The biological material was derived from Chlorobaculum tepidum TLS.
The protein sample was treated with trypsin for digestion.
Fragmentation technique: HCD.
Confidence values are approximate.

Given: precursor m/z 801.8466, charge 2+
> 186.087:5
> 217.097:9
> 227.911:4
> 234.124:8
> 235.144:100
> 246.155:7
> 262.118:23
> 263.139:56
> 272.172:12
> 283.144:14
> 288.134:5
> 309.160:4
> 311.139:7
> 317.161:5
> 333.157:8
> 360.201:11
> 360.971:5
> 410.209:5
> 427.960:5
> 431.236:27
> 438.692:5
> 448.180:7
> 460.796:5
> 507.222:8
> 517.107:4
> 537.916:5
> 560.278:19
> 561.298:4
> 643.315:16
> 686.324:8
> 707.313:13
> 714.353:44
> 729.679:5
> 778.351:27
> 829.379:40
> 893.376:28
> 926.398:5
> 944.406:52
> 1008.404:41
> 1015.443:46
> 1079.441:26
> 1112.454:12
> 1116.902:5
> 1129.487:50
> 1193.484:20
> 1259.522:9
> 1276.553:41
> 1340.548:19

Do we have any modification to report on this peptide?
Reportable modification: yes; oxidation on M9.

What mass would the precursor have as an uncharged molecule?
1601.679 Da, the result of (m/z minus 1.00728) times 2.

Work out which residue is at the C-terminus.
That is arginine (R).

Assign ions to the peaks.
{"y2+": 246.16, "y3+": 360.20, "y4+": 431.24, "y5+": 560.28, "y6+": 707.31, "y7+": 778.35, "y8+": 893.38, "y9+": 1008.40, "y10+": 1079.44, "y11+": 1193.48, "y12+": 1340.55, "b2+": 263.14, "b3+": 410.21, "y6-CH4SO+": 643.32, "y7-CH4SO+": 714.35, "y8-CH4SO+": 829.38, "y9-CH4SO+": 944.41, "y10-CH4SO+": 1015.44, "y11-CH4SO+": 1129.49, "y12-CH4SO+": 1276.55, "b4-NH3+": 507.22, "a2+": 235.14, "int NA": 186.09, "int FN-CO": 234.12, "int FN": 262.12, "int YF-CO": 283.14, "int YF": 311.14, "int FNA": 333.16, "int FNAD": 448.18}

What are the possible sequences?
VYFNADDAM(ox)EANAR
Reliability: confident

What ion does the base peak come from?
The peak at m/z 235.144 is a2+: the first 2 residues (VY), charge 1+, minus CO.

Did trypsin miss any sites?
No.

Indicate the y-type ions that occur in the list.
y2, y3, y4, y5, y6, y7, y8, y9, y10, y11 and y12.